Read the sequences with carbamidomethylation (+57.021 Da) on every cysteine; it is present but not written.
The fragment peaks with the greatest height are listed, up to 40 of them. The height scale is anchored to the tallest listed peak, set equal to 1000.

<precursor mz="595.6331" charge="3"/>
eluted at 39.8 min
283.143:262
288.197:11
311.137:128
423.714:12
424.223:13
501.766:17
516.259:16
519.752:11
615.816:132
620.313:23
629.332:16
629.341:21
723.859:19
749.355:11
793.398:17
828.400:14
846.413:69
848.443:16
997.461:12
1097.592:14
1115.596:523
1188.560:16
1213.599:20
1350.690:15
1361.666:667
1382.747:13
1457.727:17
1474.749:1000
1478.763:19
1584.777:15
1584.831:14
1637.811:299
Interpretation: FYIMDLRPENSMIR
How sure: 99%
PTMs: none
Calculated mass: 1783.8749 Da
Precursor error: +1.4 ppm
Taxon: Caulobacter vibrioides
Precursor neutral mass: 1783.877 Da
Residues the ladder does not order: N10-R14
Identified fragments: a2 at 283.143, b2 at 311.137, y7(2+) at 423.714, b3 at 424.223, y8(2+) at 501.766, int MDLR at 516.259, y10(2+) at 615.816, y5 at 620.313, y6 at 749.355, y7-H2O at 828.400, y7 at 846.413, y9-H2O at 1097.592, y9 at 1115.596, y10-NH3 at 1213.599, y11 at 1361.666, y12-NH3 at 1457.727, y12 at 1474.749, y13 at 1637.811

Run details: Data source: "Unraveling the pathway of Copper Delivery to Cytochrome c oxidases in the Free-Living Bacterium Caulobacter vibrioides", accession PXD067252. Species of origin: Caulobacter vibrioides NA1000. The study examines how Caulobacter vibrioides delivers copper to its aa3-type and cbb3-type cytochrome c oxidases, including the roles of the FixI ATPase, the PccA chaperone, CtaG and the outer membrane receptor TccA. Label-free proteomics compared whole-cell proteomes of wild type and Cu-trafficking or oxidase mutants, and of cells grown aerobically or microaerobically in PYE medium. Digest: trypsin. The instrument in this experiment was timsTOF Pro.